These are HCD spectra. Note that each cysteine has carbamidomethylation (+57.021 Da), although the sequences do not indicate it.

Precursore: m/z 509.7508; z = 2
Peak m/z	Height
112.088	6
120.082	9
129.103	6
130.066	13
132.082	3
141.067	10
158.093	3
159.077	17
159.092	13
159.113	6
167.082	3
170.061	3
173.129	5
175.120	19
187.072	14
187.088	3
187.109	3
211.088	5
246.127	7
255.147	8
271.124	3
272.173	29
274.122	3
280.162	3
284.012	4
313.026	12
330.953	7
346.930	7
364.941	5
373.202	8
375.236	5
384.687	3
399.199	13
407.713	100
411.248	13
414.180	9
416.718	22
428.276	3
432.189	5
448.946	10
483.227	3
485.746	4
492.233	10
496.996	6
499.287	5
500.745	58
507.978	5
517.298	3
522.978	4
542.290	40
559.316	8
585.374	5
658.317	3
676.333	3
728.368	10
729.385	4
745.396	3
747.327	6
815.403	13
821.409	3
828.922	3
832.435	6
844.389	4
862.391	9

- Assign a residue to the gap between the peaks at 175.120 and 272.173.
  The gap comes to 97.053. The residue that fits is proline (P), residue mass 97.053.

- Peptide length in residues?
  The peptide is 8 residues long.

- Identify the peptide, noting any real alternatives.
  GESWMRPR
Estimated confidence: 99%

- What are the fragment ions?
  - R-NH3 immonium, 112.088
- y1-NH3, 158.093
- a2, 159.077
- W immonium, 159.092
- y1, 175.120
- b2, 187.072
- SW-CO internal, 246.127
- y2-NH3, 255.147
- y2, 272.173
- SW internal, 274.122
- y4++, 280.162
- y5++, 373.202
- y6-H2O++, 407.713
- y3-NH3, 411.248
- b7-NH3++, 414.180
- y6++, 416.718
- y3, 428.276
- precursor-H2O++, 500.745
- y4-NH3, 542.290
- y4, 559.316
- y5-NH3, 728.368
- y5, 745.396
- b6, 747.327
- y6-NH3, 815.403
- y6, 832.435
- b7, 844.389